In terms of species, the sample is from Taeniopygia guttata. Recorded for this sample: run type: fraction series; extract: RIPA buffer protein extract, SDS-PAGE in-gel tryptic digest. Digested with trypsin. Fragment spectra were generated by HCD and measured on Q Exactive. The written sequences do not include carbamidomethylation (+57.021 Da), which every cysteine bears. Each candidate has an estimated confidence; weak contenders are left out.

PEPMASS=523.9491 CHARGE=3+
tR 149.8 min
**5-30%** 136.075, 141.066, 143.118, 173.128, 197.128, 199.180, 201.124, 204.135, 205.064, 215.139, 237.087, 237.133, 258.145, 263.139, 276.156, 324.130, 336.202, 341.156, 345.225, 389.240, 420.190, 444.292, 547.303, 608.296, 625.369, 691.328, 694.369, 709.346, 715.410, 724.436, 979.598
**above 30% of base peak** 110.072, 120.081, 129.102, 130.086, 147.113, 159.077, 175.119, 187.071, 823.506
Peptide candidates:
  DAISGM(+15.99)GVVVHVIEK - 0.99
Modified residues: oxidation on M6
Chemical formula: C68H116N18O22S
Calculated mass: 1568.8232 Da
Bonds covered: 8 of 14
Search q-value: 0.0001
Order not shown by the fragments: D1-A2, I3-M6, G7-V8, H11-V12
Identified fragments: 110.07 -> imm H, 129.10 -> y1-H2O, 130.09 -> y1-NH3, 147.11 -> y1, 159.08 -> a2, 187.07 -> b2, 258.15 -> y2-H2O, 276.16 -> y2, 336.20 -> VVH internal, 389.24 -> y3, 625.37 -> y5, 724.44 -> y6, 823.51 -> y7, 979.60 -> y9